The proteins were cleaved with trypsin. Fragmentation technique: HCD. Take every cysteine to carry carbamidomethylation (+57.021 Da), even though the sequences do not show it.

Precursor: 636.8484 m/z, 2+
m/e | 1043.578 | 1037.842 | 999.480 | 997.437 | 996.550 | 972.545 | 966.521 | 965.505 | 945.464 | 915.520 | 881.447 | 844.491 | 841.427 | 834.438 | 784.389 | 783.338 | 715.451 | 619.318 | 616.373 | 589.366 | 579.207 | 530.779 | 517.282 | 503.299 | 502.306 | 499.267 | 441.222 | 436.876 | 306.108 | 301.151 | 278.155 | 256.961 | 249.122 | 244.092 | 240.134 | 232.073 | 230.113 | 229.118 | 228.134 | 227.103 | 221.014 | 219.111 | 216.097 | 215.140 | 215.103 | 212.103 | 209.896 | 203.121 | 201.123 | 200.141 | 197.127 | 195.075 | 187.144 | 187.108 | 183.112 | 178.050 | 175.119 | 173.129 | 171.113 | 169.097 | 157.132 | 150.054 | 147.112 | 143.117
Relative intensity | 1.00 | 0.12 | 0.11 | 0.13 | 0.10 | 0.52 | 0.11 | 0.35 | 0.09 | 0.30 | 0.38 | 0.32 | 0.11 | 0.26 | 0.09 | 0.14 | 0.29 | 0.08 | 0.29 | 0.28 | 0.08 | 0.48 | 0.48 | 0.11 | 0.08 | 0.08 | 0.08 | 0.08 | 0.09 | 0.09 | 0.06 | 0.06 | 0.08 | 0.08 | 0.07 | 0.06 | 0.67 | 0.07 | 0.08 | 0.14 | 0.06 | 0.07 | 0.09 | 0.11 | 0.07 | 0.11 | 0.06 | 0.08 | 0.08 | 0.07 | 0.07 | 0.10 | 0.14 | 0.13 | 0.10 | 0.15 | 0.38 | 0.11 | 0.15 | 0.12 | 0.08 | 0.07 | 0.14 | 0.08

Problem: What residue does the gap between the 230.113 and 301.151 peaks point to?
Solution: The observed gap, 71.038, agrees with the residue mass of alanine (A), 71.037.

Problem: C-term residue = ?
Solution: Arginine (R)

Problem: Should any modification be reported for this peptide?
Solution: No, nothing to report.

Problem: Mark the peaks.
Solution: y1 (175.119); y6 (616.373); y7 (715.451); y8 (844.491); y9 (915.520); y10 (972.545); y11 (1043.578); b2 (230.113); b3 (301.151); b2-H2O (212.103)

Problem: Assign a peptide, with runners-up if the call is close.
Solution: TQAGAEVSALLGR [confident]